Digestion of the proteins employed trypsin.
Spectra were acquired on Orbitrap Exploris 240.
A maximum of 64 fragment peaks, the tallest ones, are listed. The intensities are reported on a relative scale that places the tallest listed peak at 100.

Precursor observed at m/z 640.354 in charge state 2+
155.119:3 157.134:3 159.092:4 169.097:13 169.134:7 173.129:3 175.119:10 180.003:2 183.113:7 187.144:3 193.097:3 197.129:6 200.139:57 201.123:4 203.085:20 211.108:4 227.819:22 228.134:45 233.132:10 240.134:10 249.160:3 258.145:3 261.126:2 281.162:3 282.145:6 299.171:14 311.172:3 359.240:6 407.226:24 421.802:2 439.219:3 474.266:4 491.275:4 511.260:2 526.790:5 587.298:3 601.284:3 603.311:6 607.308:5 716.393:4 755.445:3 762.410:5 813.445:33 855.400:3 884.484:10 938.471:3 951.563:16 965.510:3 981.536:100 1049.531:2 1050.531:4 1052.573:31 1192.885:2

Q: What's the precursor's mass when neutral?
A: Neutral mass: 1278.693 Da; formula: (m/z − 1.00728) × 2.

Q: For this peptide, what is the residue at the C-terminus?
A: That is arginine (R).

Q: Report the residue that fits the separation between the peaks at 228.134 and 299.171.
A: The residue mass of alanine (A) is 71.037, which matches the gap of 71.037.

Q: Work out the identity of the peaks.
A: 175.12 is y1, 359.24 is y3, 474.27 is y4, 603.31 is y5, 716.39 is y6, 813.45 is y7, 407.23 is y7(2+), 884.48 is y8, 981.54 is y9, 491.28 is y9(2+), 1052.57 is y10, 526.79 is y10(2+), 228.13 is b2, 299.17 is b3, 211.11 is b2-NH3, 281.16 is b3-H2O, 282.15 is b3-NH3, 200.14 is a2, 169.10 is internal AP, 240.13 is internal APA

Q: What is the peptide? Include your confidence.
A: NIAPAPLEDALR, probability 0.99

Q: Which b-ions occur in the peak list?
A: b2 and b3.

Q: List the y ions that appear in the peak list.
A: y1, y3, y4, y5, y6, y7, y8, y9 and y10.

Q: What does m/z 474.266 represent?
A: That's y4 at m/z 474.266, in other words the last 4 residues (DALR), charge 1+.

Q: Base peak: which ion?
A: The ion at m/z 981.536 is y9, corresponding to the last 9 residues (PAPLEDALR), charge 1+.